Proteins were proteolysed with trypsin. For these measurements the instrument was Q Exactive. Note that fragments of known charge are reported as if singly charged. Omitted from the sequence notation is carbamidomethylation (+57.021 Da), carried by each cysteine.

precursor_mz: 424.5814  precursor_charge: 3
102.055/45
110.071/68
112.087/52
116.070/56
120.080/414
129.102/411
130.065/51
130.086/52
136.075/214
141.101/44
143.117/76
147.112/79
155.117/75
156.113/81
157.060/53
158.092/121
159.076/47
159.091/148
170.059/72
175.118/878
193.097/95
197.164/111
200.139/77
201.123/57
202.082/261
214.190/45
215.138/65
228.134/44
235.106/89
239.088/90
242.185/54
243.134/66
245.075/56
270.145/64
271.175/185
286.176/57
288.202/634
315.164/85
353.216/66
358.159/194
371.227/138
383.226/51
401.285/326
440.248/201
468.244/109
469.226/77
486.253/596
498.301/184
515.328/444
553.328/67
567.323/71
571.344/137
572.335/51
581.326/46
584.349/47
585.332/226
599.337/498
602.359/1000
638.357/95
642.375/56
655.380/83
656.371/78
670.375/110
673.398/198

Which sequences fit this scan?
1. KLEDIASNLLR | high

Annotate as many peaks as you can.
602.36 [y5], 175.12 [y1], 288.20 [y2], 486.25 [b4], 599.34 [b5], 515.33 [y4], 401.29 [y3], 202.08 [int. SN], 585.33 [y5-NH3], 673.40 [y6], 358.16 [int. LED], 271.18 [y2-NH3], 498.30 [y4-NH3], 371.23 [b3], 571.34 [a5], 158.09 [y1-NH3], 670.38 [b6], 468.24 [b4-H2O], 315.16 [int. SNL], 655.38 [y6-H2O], 656.37 [y6-NH3], 200.14 [int. NL-CO], 469.23 [b4-NH3], 353.22 [b3-H2O], 243.13 [int. LE], 215.14 [int. LE-CO], 245.08 [int. ED], 642.38 [a6], 242.19 [b2], 112.09 [imm R-NH3], 159.08 [int. AS], 584.35 [y5-H2O], 581.33 [b5-H2O], 214.19 [a2], 102.06 [imm E], 228.13 [int. NL]

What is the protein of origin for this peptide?
Alpha-1,6-mannosyltransferase (DASC09_002590, A0AAV5QDX9, Saccharomycopsis crataegensis), residues 67 to 77.

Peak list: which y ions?
y1, y2, y3, y4, y5 and y6.

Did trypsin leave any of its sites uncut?
1, namely after K1.